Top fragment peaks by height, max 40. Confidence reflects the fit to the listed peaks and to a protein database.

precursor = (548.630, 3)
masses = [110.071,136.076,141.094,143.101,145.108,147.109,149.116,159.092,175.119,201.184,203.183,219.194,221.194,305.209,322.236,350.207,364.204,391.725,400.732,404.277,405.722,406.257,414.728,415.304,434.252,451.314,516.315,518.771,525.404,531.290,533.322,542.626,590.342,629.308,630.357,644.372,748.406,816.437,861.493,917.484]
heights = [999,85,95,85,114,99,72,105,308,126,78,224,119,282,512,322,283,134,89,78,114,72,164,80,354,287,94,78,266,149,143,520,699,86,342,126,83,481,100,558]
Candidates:
1. [iTRAQ8plex]-EVGHTWNELVR (confident, 99%)
Matched intensity: 63% | Backbone bonds with an ion: 9 of 10 | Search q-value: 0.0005 | From protein: Tim44-like domain-containing protein (PHATRDRAFT_44351, B7FTT7) | Position in protein: 228-238 | Protein's organism: Phaeodactylum tricornutum
Assigned peaks: 175.12 -> y1+, 516.32 -> y4+, 630.36 -> y5+, 816.44 -> y6+, 917.48 -> y7+, 434.25 -> b1+, 533.32 -> b2+, 590.34 -> b3+, 364.20 -> b4++, 414.73 -> b5++, 629.31 -> b8++, 518.77 -> y8-H2O++, 405.72 -> b5-H2O++, 406.26 -> a1+, 542.63 -> precursor-H2O+++, 110.07 -> imm. H, 159.09 -> imm. W, 305.21 -> tag ion

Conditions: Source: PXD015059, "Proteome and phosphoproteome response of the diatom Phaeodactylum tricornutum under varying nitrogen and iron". The sample derives from Phaeodactylum tricornutum. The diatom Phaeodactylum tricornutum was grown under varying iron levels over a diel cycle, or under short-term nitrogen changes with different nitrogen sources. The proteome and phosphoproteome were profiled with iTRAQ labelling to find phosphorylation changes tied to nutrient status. Recorded for this sample: material: cells. The digesting enzyme was trypsin. Data acquired on LTQ Orbitrap Velos.